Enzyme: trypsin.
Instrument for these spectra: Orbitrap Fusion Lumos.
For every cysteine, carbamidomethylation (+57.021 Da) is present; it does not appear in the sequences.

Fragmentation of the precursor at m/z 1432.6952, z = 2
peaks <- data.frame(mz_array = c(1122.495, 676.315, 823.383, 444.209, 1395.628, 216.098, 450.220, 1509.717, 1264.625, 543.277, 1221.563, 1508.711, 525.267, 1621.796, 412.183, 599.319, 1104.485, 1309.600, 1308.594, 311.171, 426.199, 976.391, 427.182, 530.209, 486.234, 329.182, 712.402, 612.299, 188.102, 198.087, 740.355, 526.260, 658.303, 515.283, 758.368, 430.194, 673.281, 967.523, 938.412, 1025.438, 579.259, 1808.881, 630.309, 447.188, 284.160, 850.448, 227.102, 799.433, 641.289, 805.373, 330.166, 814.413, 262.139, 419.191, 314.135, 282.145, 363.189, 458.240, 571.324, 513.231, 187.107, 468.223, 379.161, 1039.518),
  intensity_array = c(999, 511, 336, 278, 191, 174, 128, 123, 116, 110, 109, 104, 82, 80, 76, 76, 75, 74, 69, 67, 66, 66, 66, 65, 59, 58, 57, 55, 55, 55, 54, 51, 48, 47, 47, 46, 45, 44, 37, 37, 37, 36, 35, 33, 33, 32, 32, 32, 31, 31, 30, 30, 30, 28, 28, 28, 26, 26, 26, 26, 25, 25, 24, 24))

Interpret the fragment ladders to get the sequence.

Precursor m/z 1432.6952 at 2+ works out to 2863.376 Da neutral mass.

Stepping through the y ions from the C-terminus, beginning from water plus a proton (19.018):
y2 262.139: +243.121 = perhaps D + K, or R + S (order unknown)
y3 363.189: +101.050 = T
y4 450.220: +87.031 = S
y5 579.259: +129.039 = E
y6 676.315: +97.056 = P
y7 823.383: +147.068 = F
y8 938.412: +115.029 = D
y9 1025.438: +87.026 = S
y10 1122.495: +97.057 = P
y11 1221.563: +99.068 = V
y12 1308.594: +87.031 = S
y13 1395.628: +87.034 = S
y14 1508.711: +113.083 = L/I
y15 1621.796: +113.085 = L/I
Subtract the last y ion from the whole peptide (MH+): 1242.59 = an unresolved gap

Reading from the N-terminal end, the b series starts at a proton (1.007):
b2 216.098: +215.091 = perhaps N + T, or Q + S (order unknown)
b3 329.182: +113.084 = L/I
b4 444.209: +115.027 = D
b5 543.277: +99.068 = V
b6 630.309: +87.032 = S
b7 758.368: +128.059 = Q

Between the cleavages of b 758.368 and y 1621.796, by the precursor mass: 485.23 = an unresolved gap

The steps fix (215.091 Da)LDVSQ(485.23 Da)LLSSVPSDFPEST(243.121 Da), where a mass stands for residues that they leave open. Mass does not tell L from I, so L stands for either.

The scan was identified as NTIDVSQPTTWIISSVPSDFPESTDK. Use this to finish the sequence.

NT weighs 215.091, for the gap of 215.091.
PTTW weighs 485.227, for the gap of 485.23.
DK weighs 243.122, for the gap of 243.121.
Its calculated mass is 2863.376 Da, and the precursor gives 2863.376.

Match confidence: 0.99
Ion assignments: {"y10": 1122.495, "y6": 676.315, "y7": 823.383, "b4": 444.209, "y13": 1395.628, "b2": 216.098, "y4": 450.220, "y14 M+1": 1509.717, "b5": 543.277, "y11": 1221.563, "y14": 1508.711, "b5-H2O": 525.267, "y15": 1621.796, "int(PTTWI)": 599.319, "y10-H2O": 1104.485, "y12 M+1": 1309.600, "y12": 1308.594, "b3-H2O": 311.171, "b4-H2O": 426.199, "b4-NH3": 427.182, "int(PESTD)": 530.209, "int(PTTW)": 486.234, "b3": 329.182, "int(PTTWII)": 712.402, "b6-H2O": 612.299, "a2": 188.102, "b2-H2O": 198.087, "b7-H2O": 740.355, "y6-H2O": 658.303, "a5": 515.283, "b7": 758.368, "int(DVSQ)": 430.194, "int(PSDFPE)": 673.281, "y8": 938.412, "y9": 1025.438, "y5": 579.259, "b6": 630.309, "int(PSDF)": 447.188, "int(SVP)": 284.160, "int(PE)": 227.102, "y7-H2O": 805.373, "int(TID)": 330.166, "y2": 262.139, "int(PES)": 314.135, "y3": 363.189, "int(VS)": 187.107}